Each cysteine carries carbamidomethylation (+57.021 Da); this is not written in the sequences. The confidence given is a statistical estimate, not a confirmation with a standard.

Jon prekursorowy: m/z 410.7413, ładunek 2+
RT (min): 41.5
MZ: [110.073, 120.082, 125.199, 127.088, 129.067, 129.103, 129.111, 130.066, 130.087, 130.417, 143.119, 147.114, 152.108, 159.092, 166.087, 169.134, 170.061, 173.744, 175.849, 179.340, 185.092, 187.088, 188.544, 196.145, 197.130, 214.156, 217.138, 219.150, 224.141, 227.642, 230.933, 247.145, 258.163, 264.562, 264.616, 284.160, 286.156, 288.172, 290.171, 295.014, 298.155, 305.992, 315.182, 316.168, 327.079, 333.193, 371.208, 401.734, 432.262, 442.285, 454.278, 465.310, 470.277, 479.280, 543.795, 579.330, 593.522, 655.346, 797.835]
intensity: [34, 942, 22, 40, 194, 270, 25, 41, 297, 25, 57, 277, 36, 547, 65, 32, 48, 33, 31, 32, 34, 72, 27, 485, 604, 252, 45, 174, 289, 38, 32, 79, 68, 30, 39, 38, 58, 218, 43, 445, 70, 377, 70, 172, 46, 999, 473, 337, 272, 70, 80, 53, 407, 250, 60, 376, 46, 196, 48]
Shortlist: {"QIFVWK": "good"}
Mods: none
Precursor error: +4.5 ppm
Bonds covered: 4 of 5
Protein's organism: Homo sapiens
Observed mass: 819.468 Da
Residues whose order the peaks leave open: Q1-I2
Annotated peaks: 120.082 (imm. F), 129.103 (y_1-H2O), 130.087 (y_1-NH3), 147.114 (y_1), 159.092 (imm. W), 214.156 (a_2), 219.150 (int FV-CO), 224.141 (b_2-H2O), 247.145 (int FV), 258.163 (int VW-CO), 286.156 (int VW), 290.171 (y_4++), 315.182 (y_2-H2O), 316.168 (y_2-NH3), 333.193 (y_2), 371.208 (b_3-H2O), 401.734 (parent-H2O++), 432.262 (y_3), 470.277 (b_4-H2O), 579.330 (y_4)

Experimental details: Material from Homo sapiens was analysed. The proteins underwent trypsin digestion. Ions fragmented via HCD.